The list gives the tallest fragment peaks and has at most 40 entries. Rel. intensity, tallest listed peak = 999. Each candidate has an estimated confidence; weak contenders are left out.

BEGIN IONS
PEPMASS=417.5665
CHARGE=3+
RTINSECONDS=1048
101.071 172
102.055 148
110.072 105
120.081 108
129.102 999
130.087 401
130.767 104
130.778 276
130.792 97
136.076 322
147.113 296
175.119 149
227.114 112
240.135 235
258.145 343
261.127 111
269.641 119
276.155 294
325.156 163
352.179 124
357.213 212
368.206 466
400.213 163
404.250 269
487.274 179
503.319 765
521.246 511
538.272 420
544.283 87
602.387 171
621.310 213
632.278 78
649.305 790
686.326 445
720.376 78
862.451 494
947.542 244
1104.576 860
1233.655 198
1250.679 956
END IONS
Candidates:
- SRYNQVVKEK: 0.99
Modifications: none | Theoretical neutral mass: 1249.6779 Da | Error: -0.2 ppm | Explained intensity: 67% | Bonds covered: 6 of 9 | Protein match: Outer dense fiber protein 2 (ODF2, Q5BJF6) | Location: 446-455 | Measured neutral mass: 1249.678 Da
Annotated peaks: 101.07: immonium Q, 102.06: immonium E, 129.10: y1-H2O, 130.09: y1-NH3, 136.08: immonium Y, 147.11: y1, 227.11: b2-NH3, 258.15: y2-H2O, 261.13: b4++, 276.16: y2, 325.16: b5++, 357.21: y6-NH3++, 404.25: y3, 503.32: y4, 521.25: b4, 544.28: b9-NH3++, 602.39: y5, 621.31: a5, 632.28: b5-NH3, 649.31: b5, 1104.58: b9, 1250.68: precursor

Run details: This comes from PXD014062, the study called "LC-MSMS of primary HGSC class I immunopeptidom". The sample originates from Homo sapiens. Tumor homogenized in CHAPS lysis buffer; MHC class I peptides immunoprecipitated with W6/32 antibody beads, dried; nano-LC C18 56-min gradient on Q Exactive HF, data-dependent top-20 MS/MS. Sample conditions: material: ovarian tumor tissue; clinical group: high-grade serous ovarian carcinoma; extract: MHC class I immunoprecipitated peptides (W6/32). Data were acquired on peptides that had not been treated with a protease. Data acquired on Q Exactive HF.